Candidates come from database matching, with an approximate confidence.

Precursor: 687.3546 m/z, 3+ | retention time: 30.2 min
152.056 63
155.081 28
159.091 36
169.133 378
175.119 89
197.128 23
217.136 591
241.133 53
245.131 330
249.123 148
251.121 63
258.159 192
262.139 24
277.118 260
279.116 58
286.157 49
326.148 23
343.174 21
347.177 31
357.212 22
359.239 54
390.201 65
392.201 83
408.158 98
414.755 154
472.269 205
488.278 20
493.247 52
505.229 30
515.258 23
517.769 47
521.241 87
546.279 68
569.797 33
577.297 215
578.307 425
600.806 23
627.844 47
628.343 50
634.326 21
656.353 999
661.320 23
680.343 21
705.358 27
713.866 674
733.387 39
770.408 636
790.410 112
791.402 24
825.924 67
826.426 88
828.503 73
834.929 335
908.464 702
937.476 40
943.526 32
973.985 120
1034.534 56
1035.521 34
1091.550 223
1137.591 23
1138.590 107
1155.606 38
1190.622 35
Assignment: IMFEIDGVPDDIAREALR (prob. 0.99)
Modifications: none
Elemental formula: C90H146N24O29S
Calculated mass: 2059.0408 Da
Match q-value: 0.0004
Measured neutral mass: 2059.042 Da
Identified fragments:
- 656.353: y_12(2+)
- 908.464: y_16(2+)
- 713.866: y_13(2+)
- 770.408: y_14(2+)
- 217.136: a_2
- 578.307: y_10(2+)
- 169.133: internal VP-28
- 834.929: y_15(2+)
- 245.131: b_2
- 277.118: internal FE
- 472.269: y_8(2+)
- 414.755: y_7(2+)
- 249.123: internal FE-28
- 973.985: y_17(2+)
- 1138.590: y_10-17
- 408.158: internal MFE
- 175.119: y_1
- 826.426: y_15-18(2+) M+1
- 521.241: b_4
- 392.201: b_3
- 828.503: y_7
- 825.924: y_15-18(2+)
- 390.201: internal FEI
- 251.121: internal MF-28
- 279.116: internal MF
- 359.239: y_3
- 493.247: a_4
- 628.343: y_11(2+) M+1
- 627.844: y_11(2+)
- 1155.606: y_10
- 569.797: y_10-17(2+)
- 943.526: y_8
- 505.229: internal FEID
- 705.358: y_13-17(2+)
- 1137.591: y_10-18
- 197.128: internal VP
- 634.326: b_5
- 488.278: y_4

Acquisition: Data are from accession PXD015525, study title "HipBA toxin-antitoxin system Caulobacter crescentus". The material is from Caulobacter vibrioides NA1000. The sample: strain: NA1000; material: cells; genotype: wild type; time: exponential phase; medium: PYE; extract: SCX fraction, IMAC phosphopeptide enrichment. The digestion used trypsin. Spectra were acquired by HCD fragmentation; the instrument was Q Exactive.